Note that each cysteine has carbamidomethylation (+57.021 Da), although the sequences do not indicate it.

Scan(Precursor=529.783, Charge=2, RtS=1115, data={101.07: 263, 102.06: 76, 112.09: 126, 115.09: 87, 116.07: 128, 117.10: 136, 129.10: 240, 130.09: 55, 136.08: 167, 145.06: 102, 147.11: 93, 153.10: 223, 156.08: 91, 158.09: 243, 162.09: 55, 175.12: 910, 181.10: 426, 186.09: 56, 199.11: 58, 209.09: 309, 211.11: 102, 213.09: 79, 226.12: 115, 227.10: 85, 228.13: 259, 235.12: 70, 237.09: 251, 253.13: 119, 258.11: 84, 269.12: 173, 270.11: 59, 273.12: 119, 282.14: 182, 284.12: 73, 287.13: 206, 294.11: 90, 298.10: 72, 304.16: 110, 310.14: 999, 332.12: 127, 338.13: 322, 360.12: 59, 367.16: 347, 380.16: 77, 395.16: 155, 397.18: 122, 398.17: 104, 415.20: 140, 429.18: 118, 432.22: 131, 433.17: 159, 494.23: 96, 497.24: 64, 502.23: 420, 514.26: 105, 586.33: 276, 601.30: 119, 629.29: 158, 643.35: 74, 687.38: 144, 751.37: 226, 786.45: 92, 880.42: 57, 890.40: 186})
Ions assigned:
y1	175.12
y6	586.33
immonium Q	101.07
y1-NH3	158.09
y7	687.38
immonium R-NH3	112.09
b3	273.12
b2	145.06
y8	786.45
Match: SGQVTPTGVGR
Confidence in the match: firm
Chemical formula: C43H75N15O16
Monoisotopic mass: 1057.5516 Da
Source protein: Protein Skeletor, isoforms B/C (Skel, Q9VGY6)
Position in protein: 645-655
Organism: Drosophila melanogaster
Precursor neutral mass: 1057.551 Da

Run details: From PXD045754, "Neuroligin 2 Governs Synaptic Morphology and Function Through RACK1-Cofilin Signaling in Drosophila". Organism(s): Drosophila melanogaster. The study asks how Drosophila Neuroligin 2 (DNlg2) controls F-actin assembly at the neuromuscular junction. Mass spectrometry was used to find DNlg2-interacting proteins. One experiment used GFP-Trap pull-down of EGFP-tagged DNlg2 against a GFP-only control. The other used GST pull-downs of the extracellular and intracellular DNlg2 fragments incubated with adult fly head lysate. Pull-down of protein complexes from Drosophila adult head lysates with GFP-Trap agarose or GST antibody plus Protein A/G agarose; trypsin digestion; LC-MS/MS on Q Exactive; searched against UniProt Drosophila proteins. Conditions of this sample: extract: affinity pull-down. Proteolysis: trypsin. How were the spectra acquired? On Q Exactive, using HCD.